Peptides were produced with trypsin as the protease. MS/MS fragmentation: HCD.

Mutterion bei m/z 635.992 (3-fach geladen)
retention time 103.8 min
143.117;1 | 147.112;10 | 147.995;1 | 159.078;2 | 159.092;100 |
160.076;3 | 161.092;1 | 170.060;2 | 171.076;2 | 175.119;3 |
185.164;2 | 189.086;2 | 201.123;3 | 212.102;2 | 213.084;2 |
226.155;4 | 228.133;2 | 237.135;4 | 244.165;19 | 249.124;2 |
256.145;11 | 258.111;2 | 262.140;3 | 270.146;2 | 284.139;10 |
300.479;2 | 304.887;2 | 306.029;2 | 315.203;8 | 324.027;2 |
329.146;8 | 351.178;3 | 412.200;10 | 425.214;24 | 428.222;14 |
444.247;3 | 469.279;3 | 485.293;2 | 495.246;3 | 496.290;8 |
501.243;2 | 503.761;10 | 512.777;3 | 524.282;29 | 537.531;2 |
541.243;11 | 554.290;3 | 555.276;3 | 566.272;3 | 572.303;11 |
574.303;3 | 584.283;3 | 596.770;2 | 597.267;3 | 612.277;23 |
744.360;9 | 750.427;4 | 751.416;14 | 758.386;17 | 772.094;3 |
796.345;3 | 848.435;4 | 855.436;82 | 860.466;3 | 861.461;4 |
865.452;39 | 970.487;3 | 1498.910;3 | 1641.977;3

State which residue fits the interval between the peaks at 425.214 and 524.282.
That is a gap of 99.068, so it matches valine (V) (residue mass 99.068).

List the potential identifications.
* STVHVLNNWPWQEAPK, 99%

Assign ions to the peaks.
  147.112 y1
  244.165 y2
  315.203 y3
  444.247 y4
  572.303 y5
  758.386 y6
  855.436 y7
  428.222 y7++
  189.086 b2
  425.214 b4
  524.282 b5
  751.416 b7
  865.452 b8
  226.155 y2-H2O
  554.290 y5-H2O
  555.276 y5-NH3
  171.076 b2-H2O
  270.146 b3-H2O
  161.092 a2
  496.290 a5
  201.123 internal TV
  228.133 internal LN
  237.135 internal VH
  256.145 internal WP-CO
  258.111 internal QE
  284.139 internal WP
  329.146 internal QEA
  412.200 internal PWQ
  541.243 internal PWQE
  612.277 internal PWQEA
  159.092 imm W